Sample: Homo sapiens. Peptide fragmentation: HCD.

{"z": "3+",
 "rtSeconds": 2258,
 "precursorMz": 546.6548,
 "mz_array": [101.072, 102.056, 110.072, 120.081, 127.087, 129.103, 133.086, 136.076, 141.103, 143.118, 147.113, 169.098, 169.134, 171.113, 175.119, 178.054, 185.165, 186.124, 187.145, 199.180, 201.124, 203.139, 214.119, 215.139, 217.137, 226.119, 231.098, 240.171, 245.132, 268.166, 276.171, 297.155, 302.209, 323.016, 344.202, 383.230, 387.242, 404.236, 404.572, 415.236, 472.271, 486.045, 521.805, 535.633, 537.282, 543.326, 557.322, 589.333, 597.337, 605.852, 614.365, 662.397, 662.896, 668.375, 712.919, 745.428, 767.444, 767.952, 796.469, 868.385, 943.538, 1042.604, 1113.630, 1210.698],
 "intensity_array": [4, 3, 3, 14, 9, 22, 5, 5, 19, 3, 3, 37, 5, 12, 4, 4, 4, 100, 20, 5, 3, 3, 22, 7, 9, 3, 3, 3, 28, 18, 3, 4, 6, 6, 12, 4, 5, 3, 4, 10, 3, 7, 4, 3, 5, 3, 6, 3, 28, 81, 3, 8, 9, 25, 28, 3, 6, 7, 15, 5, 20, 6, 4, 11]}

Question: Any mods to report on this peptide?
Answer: No.

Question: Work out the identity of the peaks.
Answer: 231.10 y2, 597.34 y5, 668.38 y6, 796.47 y7, 943.54 y8, 472.27 y8²⁺, 1042.60 y9, 521.81 y9²⁺, 557.32 y10²⁺, 1210.70 y11, 605.85 y11²⁺, 662.40 y12²⁺, 712.92 y13²⁺, 214.12 b2, 297.16 b3-H2O, 186.12 a2, 141.10 internal PA-CO, 143.12 internal AV-CO, 169.10 internal PA, 171.11 internal AV, 187.15 internal TL-CO, 201.12 internal VT, 215.14 internal TL, 268.17 internal PAV, 276.17 internal FK, 383.23 internal TLPA, 415.24 internal PAVF, 543.33 internal PAVFK, 614.37 internal PAVFKA, 120.08 imm F, 662.90 y12²⁺+i

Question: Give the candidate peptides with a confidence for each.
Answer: NVTLPAVFKAPIRPD (very strong, 99%)

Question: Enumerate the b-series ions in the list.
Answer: b2.

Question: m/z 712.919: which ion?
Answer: m/z 712.919 is due to y13²⁺, that is, the last 13 residues (TLPAVFKAPIRPD), charge 2+.

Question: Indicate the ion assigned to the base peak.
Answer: The ion observed at m/z 186.124 is a2. It represents the first 2 residues (NV), charge 1+, minus CO.

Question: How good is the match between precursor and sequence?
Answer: Since the calculated m/z is 546.6506, the error works out to +7.6 ppm.